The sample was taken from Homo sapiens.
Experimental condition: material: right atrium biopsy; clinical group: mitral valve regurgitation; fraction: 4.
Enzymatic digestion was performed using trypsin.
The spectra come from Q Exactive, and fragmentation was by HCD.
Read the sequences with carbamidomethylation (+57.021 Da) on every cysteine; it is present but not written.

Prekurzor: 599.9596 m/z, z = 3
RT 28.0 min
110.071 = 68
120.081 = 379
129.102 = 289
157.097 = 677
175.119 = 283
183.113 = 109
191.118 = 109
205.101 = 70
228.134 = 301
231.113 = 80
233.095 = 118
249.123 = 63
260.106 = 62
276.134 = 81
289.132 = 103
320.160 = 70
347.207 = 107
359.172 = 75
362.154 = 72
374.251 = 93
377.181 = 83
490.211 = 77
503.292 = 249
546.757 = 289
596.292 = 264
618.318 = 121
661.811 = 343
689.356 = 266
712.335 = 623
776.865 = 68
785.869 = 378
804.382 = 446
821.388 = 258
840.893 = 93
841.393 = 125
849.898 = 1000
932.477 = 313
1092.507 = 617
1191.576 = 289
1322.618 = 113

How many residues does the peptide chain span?
The peptide has 16 residues.

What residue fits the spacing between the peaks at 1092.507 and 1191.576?
The distance between the peaks is 99.069, which fits the residue mass of valine (V), 99.068.

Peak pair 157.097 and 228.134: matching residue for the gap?
The interval measures 71.037 and matches alanine (A), residue mass 71.037.

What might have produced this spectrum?
VGAFTMVCKDADEAKR
Assignment confidence: 0.99

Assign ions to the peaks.
- 120.08: F immonium
- 129.10: a2
- 157.10: b2
- 175.12: y1
- 205.10: TM-CO internal
- 228.13: b3
- 231.11: FT-H2O internal
- 233.10: TM internal
- 249.12: FT internal
- 260.11: VC internal
- 276.13: GAF internal
- 289.13: CK internal
- 320.16: AFT internal
- 374.25: y3
- 377.18: GAFT internal
- 503.29: y4
- 546.76: y9^2+
- 596.29: y10^2+
- 618.32: y5
- 661.81: y11^2+
- 689.36: y6
- 712.34: y12^2+
- 776.87: y13-H2O^2+
- 785.87: y13^2+
- 804.38: y7
- 821.39: y14^2+
- 840.89: y15-H2O^2+
- 841.39: y15-H2O^2+ isotope
- 849.90: y15^2+
- 932.48: y8
- 1092.51: y9
- 1191.58: y10
- 1322.62: y11

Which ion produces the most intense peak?
Ion y15^2+ is the peak at m/z 849.898: the last 15 residues (GAFTMVCKDADEAKR), charge 2+.